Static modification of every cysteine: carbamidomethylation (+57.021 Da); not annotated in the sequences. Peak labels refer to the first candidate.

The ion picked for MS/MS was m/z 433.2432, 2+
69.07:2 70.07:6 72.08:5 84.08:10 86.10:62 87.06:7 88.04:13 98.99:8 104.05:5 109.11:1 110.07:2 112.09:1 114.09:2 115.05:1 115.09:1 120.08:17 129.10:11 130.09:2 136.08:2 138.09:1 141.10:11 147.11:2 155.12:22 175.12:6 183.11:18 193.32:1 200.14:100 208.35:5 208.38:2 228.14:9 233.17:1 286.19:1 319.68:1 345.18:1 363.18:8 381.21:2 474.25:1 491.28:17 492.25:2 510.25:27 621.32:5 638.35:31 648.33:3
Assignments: 84.08 [imm K-NH3]; 86.10 [imm L/I]; 87.06 [imm N]; 120.08 [imm F]; 129.10 [y1-H2O+]; 130.09 [y1-NH3+]; 147.11 [y1+]; 200.14 [a2+]; 228.14 [b2+]; 319.68 [y5++]; 345.18 [y3-H2O+]; 363.18 [y3+]; 492.25 [y4-H2O+]; 510.25 [y4+]; 621.32 [y5-NH3+]; 638.35 [y5+]
Call: LNKFN(deam)TK
Confidence: secure
Alternative assignments: none in contention
Calculated mass: 864.4705 Da
Intensity explained: 68%
Observed mass: 864.472 Da

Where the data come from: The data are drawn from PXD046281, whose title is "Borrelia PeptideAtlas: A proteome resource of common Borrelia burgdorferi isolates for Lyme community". Sample species: Borreliella burgdorferi. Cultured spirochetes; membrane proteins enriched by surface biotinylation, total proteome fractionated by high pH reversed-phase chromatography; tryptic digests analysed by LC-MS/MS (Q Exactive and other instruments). Experimental condition: strain: B31; time: stationary phase; method: Q Exactive.